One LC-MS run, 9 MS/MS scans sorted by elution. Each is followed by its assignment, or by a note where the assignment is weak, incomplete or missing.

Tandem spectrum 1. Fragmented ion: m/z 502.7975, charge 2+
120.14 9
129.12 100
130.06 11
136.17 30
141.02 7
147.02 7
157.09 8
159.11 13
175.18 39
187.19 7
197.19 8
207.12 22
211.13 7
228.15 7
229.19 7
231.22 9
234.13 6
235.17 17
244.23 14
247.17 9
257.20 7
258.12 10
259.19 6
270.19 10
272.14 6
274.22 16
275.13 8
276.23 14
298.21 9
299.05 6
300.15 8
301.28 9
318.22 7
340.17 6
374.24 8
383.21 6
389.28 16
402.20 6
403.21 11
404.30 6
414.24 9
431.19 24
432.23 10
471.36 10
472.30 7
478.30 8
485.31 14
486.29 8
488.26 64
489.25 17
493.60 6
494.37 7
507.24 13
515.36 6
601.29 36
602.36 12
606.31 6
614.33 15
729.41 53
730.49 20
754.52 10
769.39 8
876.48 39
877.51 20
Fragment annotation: 175.18 is y1 +R; 488.26 is y4 +PTD; 601.29 is y5 +L; 301.28 is y5(2+); 729.41 is y6 +K; 876.48 is y7 +F; 276.23 is b2 +KF; 404.30 is b3 +K; 614.33 is b5 +LP; 157.09 is y1-H2O; 272.14 is y2-H2O; 374.24 is y3-NH3; 258.12 is b2-H2O; 120.14 is immonium F; 489.25 is y4 iso1; 602.36 is y5 iso1; 730.49 is y6 iso1; 877.51 is y7 iso1
Candidate: KFKLPTDR - probable
Precursor mass error: -1.0 ppm
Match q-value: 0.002
Taxon: Escherichia coli
Precursor neutral mass: 1003.580 Da

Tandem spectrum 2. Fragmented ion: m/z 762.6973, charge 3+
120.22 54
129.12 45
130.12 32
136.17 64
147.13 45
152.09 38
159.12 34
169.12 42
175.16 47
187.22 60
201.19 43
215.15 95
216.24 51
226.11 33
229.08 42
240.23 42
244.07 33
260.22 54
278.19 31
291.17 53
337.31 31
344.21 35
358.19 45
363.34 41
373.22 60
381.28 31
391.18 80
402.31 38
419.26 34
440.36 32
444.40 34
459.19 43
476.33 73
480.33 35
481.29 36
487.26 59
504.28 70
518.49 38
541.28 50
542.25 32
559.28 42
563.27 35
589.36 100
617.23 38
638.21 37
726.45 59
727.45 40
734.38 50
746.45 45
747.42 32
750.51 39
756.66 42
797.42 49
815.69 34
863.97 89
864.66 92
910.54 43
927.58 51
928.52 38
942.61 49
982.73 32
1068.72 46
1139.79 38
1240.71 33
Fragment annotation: none
Candidate: no reliable match
Precursor neutral mass: 2285.070 Da

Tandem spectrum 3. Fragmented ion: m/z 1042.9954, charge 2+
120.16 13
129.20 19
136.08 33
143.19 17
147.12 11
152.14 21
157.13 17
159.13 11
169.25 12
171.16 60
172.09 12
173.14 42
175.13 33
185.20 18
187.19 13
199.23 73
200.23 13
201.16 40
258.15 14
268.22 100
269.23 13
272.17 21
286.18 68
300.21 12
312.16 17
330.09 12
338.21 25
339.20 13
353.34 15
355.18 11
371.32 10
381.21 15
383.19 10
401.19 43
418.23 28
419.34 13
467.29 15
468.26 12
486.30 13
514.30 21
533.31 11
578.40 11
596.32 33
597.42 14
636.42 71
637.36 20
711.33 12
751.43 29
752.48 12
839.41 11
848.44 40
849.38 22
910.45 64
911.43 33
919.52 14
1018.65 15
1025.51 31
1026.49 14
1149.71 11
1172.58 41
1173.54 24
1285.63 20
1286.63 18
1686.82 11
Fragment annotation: none
Candidate: unassigned
Precursor neutral mass: 2083.976 Da

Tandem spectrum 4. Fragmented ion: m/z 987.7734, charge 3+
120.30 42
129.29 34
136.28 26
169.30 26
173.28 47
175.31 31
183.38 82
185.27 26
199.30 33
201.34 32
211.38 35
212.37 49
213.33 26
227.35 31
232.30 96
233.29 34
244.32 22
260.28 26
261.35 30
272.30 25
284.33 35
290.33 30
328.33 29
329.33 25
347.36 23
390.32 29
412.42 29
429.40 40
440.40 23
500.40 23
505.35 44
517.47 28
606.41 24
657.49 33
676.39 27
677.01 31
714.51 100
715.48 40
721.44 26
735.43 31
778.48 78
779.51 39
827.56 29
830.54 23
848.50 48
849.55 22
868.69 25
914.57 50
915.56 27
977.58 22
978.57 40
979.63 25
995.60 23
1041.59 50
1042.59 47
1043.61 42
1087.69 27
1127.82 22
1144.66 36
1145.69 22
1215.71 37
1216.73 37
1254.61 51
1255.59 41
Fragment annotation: none
Candidate: no reliable match
Precursor neutral mass: 2960.298 Da

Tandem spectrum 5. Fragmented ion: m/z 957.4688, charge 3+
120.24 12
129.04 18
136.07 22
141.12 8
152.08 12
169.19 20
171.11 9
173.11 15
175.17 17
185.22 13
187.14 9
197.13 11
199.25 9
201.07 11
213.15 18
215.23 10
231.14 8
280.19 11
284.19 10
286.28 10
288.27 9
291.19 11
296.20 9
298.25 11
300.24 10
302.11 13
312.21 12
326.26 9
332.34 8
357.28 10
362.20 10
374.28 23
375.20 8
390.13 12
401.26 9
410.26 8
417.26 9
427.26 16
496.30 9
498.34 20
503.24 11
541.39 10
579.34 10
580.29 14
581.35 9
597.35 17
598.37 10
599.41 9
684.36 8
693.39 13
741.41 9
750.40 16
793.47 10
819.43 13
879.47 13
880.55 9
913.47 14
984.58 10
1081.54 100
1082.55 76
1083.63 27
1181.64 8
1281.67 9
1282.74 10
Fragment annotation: none
Candidate: no peptide assigned
Precursor neutral mass: 2869.385 Da

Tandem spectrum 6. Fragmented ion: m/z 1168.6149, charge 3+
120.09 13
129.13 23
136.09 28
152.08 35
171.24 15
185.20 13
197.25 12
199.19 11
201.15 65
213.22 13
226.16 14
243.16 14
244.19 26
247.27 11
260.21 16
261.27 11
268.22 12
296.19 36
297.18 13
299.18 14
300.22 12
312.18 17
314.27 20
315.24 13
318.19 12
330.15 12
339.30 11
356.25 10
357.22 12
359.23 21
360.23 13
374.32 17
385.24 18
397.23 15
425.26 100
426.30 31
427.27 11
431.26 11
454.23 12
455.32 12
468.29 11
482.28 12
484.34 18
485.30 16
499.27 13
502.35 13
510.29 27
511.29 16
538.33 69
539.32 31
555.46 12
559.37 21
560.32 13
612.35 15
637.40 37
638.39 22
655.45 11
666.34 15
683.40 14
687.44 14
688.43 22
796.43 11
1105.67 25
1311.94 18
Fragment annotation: 374.32 is y4; 502.35 is y5 +Q; 559.37 is y6 +G; 687.44 is y7 +K; 296.19 is b3 +(pyro)-QIA; 425.26 is b4 +E; 538.33 is b5 +I; 637.40 is b6 +V; 129.13 is y1-H2O; 356.25 is y4-H2O; 357.22 is y4-NH3; 484.34 is y5-H2O; 197.25 is a2; 268.22 is a3; 397.23 is a4; 510.29 is a5; 120.09 is immonium F; 426.30 is b4 iso1; 539.32 is b5 iso1
Candidate: (pyro)-QIAEIVFVPTGENLAIIEHTDVDESLKGQGIGK - probable
Precursor mass error: +1.0 ppm
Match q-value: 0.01
Taxon: Escherichia coli
Precursor neutral mass: 3502.823 Da

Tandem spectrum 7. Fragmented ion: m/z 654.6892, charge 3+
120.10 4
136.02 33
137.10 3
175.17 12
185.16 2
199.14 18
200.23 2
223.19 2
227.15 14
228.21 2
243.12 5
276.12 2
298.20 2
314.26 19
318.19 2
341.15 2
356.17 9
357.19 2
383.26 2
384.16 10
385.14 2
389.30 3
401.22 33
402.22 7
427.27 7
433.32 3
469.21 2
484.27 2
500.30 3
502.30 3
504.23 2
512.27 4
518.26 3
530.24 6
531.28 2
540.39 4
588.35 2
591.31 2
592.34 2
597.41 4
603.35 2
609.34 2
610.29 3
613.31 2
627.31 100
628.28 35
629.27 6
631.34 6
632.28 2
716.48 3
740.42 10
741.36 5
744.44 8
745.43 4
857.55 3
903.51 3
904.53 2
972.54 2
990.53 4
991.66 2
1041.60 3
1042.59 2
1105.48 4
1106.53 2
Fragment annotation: 175.17 is y1 +R; 401.22 is y3 +LI; 716.48 is y6 +ISD; 903.51 is y15(2+); 512.27 is b4; 627.31 is b5 +D; 314.26 is b5(2+); 384.16 is y3-NH3; 609.34 is b5-H2O; 610.29 is b5-NH3; 136.02 is immonium Y; 385.14 is y3-NH3 iso1; 402.22 is y3 iso1; 628.28 is b5 iso1
Candidate: RELIDDYVELISDLIR - likely
Precursor neutral mass: 1961.046 Da

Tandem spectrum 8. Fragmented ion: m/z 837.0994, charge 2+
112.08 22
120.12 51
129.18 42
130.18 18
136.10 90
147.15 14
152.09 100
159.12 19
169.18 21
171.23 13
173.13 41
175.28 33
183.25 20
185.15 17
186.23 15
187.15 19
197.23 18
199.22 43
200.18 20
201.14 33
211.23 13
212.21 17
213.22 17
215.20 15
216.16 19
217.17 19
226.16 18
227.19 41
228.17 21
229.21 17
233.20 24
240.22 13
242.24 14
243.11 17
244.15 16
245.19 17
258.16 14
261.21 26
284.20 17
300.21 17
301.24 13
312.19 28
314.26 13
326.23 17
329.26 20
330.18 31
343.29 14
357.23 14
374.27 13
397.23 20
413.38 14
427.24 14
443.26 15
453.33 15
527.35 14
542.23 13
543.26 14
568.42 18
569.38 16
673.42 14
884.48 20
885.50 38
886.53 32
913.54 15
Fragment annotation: none
Candidate: no peptide assigned
Precursor neutral mass: 1672.184 Da

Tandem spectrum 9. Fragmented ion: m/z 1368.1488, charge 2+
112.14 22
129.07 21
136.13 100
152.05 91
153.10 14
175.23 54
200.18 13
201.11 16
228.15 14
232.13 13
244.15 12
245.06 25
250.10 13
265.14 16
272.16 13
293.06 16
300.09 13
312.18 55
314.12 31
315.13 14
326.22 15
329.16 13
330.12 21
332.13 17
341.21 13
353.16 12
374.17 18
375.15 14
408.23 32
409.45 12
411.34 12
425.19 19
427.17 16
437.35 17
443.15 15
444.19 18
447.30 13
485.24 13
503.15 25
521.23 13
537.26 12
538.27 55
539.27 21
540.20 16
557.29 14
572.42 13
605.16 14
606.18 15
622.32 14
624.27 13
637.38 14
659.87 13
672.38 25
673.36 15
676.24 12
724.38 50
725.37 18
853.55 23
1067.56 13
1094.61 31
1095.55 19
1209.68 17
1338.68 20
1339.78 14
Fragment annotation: none
Candidate: no peptide assigned
Precursor neutral mass: 2734.283 Da

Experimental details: The sample originates from Escherichia coli. The sample: material: cell pellet; medium: Mueller-Hinton II broth; time: overnight culture. The digesting enzyme was trypsin. Data were collected with HCD fragmentation on Orbitrap Fusion Lumos. Fragments were measured at unit resolution, so match them within 0.5 m/z.